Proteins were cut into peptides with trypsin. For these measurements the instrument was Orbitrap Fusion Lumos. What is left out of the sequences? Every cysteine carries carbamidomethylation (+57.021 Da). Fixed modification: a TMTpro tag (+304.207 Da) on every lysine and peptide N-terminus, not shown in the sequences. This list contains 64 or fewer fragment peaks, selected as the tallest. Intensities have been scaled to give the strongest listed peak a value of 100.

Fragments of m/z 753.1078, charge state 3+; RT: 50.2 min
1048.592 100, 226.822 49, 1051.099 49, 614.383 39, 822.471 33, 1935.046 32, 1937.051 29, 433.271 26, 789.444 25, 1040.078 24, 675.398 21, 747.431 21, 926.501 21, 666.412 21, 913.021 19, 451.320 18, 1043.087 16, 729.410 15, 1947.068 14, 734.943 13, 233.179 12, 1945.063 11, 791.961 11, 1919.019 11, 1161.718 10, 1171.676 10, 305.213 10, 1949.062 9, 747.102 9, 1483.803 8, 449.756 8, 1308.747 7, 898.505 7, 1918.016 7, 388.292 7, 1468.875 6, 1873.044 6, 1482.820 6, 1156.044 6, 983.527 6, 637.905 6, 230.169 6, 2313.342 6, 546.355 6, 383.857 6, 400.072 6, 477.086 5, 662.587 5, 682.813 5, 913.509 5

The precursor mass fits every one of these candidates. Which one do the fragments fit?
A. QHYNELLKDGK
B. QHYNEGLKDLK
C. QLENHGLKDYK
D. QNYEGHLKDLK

Choice C, QLENHGLKDYK.

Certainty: 99%
Peak identities: 614.383: y2, 822.471: b9^2, 433.271: b1, 789.444: b4, 675.398: b3, 747.431: prec-NH3^3, 926.501: b5, 666.412: y6^2, 913.021: y10^2, 451.320: y1, 729.410: y3, 734.943: y7^2, 791.961: y8^2, 1161.718: y4, 305.213: intact tag, 747.102: prec-H2O^3, 898.505: a5, 1468.875: y7, 983.527: b6, 637.905: y5^2, 546.355: b2